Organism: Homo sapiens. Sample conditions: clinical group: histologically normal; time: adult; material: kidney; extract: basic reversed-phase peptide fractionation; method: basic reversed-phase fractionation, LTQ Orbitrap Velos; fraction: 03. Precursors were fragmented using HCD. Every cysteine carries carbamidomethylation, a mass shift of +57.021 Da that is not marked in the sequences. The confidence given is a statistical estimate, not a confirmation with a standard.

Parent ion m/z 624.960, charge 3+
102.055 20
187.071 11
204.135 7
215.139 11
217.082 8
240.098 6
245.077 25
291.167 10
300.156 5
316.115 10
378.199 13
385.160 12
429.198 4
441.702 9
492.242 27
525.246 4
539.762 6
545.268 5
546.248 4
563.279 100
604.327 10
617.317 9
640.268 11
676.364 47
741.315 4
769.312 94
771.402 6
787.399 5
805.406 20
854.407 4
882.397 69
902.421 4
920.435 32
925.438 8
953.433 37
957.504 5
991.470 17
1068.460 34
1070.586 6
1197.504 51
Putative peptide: (pyro)-QQERDELADEIANSSGK, 0.99
Chemical formula: C75H121N23O33 | Calculated mass: 1871.8497 Da | Taxon: Homo sapiens | Observed mass: 1871.858 Da | Order taken from the database: Q1-Q2, E3-R4, G16-K17
Peak annotations:
102.055 20 imm(E)
187.071 11 AD internal
204.135 7 y2
215.139 11 unassigned
217.082 8 DE-CO internal
240.098 6 b2
245.077 25 DE internal
291.167 10 y3
300.156 5 LAD internal
316.115 10 ADE internal
378.199 13 y4
385.160 12 b6(2+)
429.198 4 DELA internal
441.702 9 b7(2+)
492.242 27 y5
525.246 4 b4
539.762 6 unassigned
545.268 5 y6-H2O
546.248 4 y6-NH3
563.279 100 y6
604.327 10 unassigned
617.317 9 unassigned
640.268 11 b5
676.364 47 y7
741.315 4 a6
769.312 94 b6
771.402 6 unassigned
787.399 5 y8-H2O
805.406 20 y8
854.407 4 a7
882.397 69 b7
902.421 4 y9-H2O
920.435 32 y9
925.438 8 a8
953.433 37 b8
957.504 5 unassigned
991.470 17 y10
1068.460 34 b9
1070.586 6 unassigned
1197.504 51 b10